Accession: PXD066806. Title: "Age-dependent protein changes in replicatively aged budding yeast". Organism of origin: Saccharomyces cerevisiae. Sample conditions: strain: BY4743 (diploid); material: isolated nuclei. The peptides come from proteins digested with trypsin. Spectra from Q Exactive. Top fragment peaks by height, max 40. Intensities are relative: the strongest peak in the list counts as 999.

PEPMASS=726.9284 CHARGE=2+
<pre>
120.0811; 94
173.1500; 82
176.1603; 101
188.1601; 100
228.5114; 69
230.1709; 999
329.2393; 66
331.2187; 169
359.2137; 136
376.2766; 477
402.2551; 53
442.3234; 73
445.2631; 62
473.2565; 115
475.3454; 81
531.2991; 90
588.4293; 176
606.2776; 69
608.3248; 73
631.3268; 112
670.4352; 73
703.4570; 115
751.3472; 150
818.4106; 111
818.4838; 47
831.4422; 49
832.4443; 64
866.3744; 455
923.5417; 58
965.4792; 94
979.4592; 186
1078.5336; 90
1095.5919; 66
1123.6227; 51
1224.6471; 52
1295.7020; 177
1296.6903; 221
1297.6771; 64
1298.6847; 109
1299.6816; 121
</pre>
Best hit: (+229.16)-VSNYDGLVK(+229.16), 80%; another sequence or form, 20%
Identified fragments: 376.28 -> y1 | 475.35 -> y2 | 588.43 -> y3 | 923.54 -> y6 | 329.24 -> b1 | 230.17 -> intact tag